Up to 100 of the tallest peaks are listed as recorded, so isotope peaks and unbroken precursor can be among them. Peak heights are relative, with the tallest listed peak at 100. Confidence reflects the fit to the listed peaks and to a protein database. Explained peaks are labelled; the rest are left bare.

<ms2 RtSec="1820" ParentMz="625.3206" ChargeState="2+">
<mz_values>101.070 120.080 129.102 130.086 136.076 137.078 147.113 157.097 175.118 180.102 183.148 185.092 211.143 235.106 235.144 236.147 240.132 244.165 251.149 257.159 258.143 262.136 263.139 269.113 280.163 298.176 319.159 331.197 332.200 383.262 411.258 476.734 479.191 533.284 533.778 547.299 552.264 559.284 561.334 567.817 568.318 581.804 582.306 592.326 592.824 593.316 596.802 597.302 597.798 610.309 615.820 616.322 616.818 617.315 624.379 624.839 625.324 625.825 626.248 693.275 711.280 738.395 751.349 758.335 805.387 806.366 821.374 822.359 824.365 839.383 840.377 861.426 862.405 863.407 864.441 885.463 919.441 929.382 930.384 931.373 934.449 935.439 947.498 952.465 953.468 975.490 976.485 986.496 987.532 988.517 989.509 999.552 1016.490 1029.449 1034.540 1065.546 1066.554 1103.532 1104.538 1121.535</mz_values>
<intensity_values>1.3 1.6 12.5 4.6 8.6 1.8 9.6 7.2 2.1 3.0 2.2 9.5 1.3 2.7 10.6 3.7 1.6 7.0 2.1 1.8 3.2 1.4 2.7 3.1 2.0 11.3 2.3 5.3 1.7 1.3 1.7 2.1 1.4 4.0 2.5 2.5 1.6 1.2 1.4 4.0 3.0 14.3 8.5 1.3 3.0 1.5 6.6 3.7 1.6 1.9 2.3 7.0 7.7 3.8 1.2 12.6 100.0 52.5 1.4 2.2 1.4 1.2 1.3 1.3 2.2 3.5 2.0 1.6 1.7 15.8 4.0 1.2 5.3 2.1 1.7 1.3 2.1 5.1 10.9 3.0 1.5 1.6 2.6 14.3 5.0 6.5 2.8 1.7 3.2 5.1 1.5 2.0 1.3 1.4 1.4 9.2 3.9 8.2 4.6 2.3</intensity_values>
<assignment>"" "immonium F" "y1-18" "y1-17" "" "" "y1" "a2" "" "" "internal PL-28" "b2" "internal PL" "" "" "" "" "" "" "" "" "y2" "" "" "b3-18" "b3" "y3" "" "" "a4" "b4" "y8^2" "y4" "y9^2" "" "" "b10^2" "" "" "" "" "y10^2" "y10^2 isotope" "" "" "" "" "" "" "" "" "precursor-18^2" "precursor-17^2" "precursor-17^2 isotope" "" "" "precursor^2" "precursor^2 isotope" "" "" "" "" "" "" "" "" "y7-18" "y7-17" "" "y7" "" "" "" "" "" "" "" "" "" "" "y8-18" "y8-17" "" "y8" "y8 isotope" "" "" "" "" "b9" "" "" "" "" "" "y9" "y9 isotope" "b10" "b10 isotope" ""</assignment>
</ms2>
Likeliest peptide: SPLLGRFC[+57.0215]GDK - very high, 99%
Mass error: -1.5 ppm; Share of listed intensity explained: 64%; Backbone bonds with an ion: 8 of 10; Order taken from the database: G5-F7

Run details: Experimental condition: run type: standard. Fragmentation technique: HCD. Material: synthetic peptides.